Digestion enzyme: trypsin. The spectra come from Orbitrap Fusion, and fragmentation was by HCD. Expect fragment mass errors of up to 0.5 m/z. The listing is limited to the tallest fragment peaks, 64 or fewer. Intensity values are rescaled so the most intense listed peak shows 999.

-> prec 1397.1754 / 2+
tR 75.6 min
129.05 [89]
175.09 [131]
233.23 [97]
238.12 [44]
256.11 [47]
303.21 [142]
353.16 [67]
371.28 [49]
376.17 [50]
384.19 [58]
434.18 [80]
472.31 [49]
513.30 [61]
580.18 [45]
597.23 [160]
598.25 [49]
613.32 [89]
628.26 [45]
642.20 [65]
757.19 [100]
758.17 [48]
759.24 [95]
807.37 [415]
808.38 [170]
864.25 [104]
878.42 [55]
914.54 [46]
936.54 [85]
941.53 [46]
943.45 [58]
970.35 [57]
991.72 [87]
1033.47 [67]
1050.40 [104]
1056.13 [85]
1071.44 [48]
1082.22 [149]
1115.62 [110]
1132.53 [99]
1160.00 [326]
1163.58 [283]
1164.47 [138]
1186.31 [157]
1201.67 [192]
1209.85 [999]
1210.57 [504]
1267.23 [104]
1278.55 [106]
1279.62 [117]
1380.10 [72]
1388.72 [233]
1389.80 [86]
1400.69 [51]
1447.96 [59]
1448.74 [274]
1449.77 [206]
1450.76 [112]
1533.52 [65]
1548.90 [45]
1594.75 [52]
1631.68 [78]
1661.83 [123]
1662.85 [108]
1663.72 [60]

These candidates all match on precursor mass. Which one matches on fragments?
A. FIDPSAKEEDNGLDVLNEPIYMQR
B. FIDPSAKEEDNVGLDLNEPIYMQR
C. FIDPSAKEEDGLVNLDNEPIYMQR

The answer is B, FIDPSAKEEDNVGLDLNEPIYMQR. Ion types: b and y; matched: 15 for A, 18 for B and 16 for C.

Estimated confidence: confident, 99%
Labelled peaks: {"y1": 175.09, "y2": 303.21, "y3": 434.18, "y4": 597.23, "y6": 807.37, "y7": 936.54, "y8": 1050.40, "y9": 1163.58, "y10": 1278.55, "y12": 1448.74, "y14": 1661.83, "y18++": 1082.22, "y21++": 1209.85, "y22++": 1267.23, "b3": 376.17, "b7": 759.24, "b10": 1132.53, "y4-NH3": 580.18, "y8-NH3": 1033.47, "b6-H2O": 613.32, "a2": 233.23, "y4 isotope": 598.25, "y6 isotope": 808.38, "y9 isotope": 1164.47, "y12 isotope": 1449.77, "y14 isotope": 1662.85}